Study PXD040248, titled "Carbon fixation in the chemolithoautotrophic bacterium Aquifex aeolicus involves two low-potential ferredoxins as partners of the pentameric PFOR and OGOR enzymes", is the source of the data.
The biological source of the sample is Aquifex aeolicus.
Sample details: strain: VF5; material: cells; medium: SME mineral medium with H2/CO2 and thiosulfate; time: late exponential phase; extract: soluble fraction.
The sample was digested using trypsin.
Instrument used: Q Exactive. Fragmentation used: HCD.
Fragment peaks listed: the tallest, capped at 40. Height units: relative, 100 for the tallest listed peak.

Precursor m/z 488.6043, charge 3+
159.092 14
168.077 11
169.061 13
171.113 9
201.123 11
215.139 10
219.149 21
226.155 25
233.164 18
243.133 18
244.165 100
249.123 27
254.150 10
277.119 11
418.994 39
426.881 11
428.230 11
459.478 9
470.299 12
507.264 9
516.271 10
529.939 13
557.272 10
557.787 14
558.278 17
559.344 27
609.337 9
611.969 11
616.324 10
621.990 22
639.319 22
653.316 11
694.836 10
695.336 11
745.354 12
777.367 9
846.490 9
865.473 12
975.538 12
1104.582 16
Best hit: VFIEETEELVKK, 90%
Modified residues: none; Chemical formula: C67H110N14O22; Calculated mass: 1462.7919 Da; Cleavages seen: 4 of 11; Protein: Type 2 topoisomerase subunit A (gyrA, O67108); Protein positions: 465-476; Protein's organism: Aquifex aeolicus
Peak annotations: {"a2": 219.149, "y10(2+)": 609.337, "y7": 846.490, "y8": 975.538, "y9": 1104.582}